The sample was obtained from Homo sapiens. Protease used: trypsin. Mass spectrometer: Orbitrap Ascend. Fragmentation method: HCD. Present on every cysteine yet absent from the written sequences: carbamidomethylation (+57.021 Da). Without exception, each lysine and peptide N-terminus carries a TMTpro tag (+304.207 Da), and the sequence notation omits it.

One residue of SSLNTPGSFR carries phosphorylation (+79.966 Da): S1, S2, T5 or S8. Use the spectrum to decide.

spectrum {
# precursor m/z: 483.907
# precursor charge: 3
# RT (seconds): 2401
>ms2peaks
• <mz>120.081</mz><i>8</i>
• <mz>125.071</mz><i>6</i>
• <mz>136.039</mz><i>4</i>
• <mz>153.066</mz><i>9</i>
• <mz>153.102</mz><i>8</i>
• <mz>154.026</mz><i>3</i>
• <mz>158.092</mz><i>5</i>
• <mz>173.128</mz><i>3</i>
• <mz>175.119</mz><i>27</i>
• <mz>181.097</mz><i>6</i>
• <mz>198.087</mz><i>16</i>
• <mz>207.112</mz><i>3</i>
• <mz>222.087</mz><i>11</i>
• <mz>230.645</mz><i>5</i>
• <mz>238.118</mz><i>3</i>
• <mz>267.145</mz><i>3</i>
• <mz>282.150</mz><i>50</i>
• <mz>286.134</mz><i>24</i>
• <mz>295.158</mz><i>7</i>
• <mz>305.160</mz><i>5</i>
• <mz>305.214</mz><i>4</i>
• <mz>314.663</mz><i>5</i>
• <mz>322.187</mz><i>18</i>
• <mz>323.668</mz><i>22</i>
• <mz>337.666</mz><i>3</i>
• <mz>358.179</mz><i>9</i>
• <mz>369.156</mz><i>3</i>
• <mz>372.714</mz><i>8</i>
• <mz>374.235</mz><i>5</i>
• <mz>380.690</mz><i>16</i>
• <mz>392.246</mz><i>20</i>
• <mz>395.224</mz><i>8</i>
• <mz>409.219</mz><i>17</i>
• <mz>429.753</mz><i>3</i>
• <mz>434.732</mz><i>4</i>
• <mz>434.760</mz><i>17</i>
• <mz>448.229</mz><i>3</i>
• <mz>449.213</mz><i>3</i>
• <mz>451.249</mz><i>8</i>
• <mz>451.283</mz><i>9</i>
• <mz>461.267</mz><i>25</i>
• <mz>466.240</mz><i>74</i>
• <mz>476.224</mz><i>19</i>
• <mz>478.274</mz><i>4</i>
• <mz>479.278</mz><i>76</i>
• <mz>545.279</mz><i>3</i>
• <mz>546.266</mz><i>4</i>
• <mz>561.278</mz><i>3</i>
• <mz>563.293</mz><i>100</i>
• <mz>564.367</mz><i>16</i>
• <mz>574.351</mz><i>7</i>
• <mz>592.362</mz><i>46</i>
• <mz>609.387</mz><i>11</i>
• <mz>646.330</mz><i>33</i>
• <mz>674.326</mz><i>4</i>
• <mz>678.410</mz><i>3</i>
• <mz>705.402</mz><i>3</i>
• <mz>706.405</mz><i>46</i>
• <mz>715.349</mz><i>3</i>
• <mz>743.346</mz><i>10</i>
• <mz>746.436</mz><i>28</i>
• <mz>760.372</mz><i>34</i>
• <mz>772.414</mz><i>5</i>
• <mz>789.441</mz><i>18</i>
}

Site = T5; peptide = SSLNT(+79.97)PGSFR. b2 at 479.278, b3 at 592.362 and b4 at 706.405 will fit T5 but will not fit S2. The site that agrees with y5++ at 282.150, y4 at 466.240 and y5 at 563.293 is T5 and not S8. T5, not S1, is consistent with b2 at 479.278, b3 at 592.362 and b4 at 706.405.

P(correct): 0.99
Marked peaks:
  120.081 imm. F
  158.092 y1-NH3
  175.119 y1
  282.150 y5++
  305.160 y2-NH3
  305.214 tag ion
  322.187 y2
  323.668 y6-H3PO4++
  380.690 y7-H3PO4++
  392.246 b1
  409.219 y3
  448.229 y4-H2O
  449.213 y4-NH3
  451.249 p-H3PO4+++
  451.283 a2
  461.267 b2-H2O
  466.240 y4
  479.278 b2
  545.279 y5-H2O
  546.266 y5-NH3
  563.293 y5
  564.367 a3
  574.351 b3-H2O
  592.362 b3
  646.330 y6-H3PO4
  678.410 a4
  706.405 b4
  760.372 y7-H3PO4
  789.441 b5-H3PO4